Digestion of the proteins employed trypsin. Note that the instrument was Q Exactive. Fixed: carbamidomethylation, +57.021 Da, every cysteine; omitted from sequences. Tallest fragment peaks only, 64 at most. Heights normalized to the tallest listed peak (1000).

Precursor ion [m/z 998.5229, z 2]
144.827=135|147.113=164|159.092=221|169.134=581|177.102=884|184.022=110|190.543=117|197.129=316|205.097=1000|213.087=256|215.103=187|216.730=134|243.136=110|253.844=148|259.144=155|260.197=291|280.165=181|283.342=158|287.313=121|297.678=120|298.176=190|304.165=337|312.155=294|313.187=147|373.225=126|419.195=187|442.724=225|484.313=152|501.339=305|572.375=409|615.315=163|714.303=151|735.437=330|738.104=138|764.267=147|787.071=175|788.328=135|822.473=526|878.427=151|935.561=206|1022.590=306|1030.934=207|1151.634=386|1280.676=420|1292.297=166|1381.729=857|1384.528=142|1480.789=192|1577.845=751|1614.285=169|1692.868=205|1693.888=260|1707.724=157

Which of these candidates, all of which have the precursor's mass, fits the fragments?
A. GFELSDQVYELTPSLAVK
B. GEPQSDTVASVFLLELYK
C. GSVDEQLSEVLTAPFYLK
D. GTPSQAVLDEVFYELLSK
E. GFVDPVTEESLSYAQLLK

Candidate E. Matches among the b and y ions: 2 for A, 1 for B, 2 for C, 1 for D and 18 for E.

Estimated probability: 90%
What each peak is: y1 147.113 | y2 260.197 | y4 501.339 | y5 572.375 | y6 735.437 | y7 822.473 | y8 935.561 | y9 1022.590 | y10 1151.634 | y11 1280.676 | y12 1381.729 | y13 1480.789 | y14 1577.845 | y15 1692.868 | b2 205.097 | b3 304.165 | b4 419.195 | b6 615.315 | y4-NH3 484.313 | a2 177.102 | PV-CO internal 169.134 | PV internal 197.129 | DP internal 213.087 | VD internal 215.103 | PVT-H2O internal 280.165 | PVT internal 298.176 | VDP internal 312.155 | AQL internal 313.187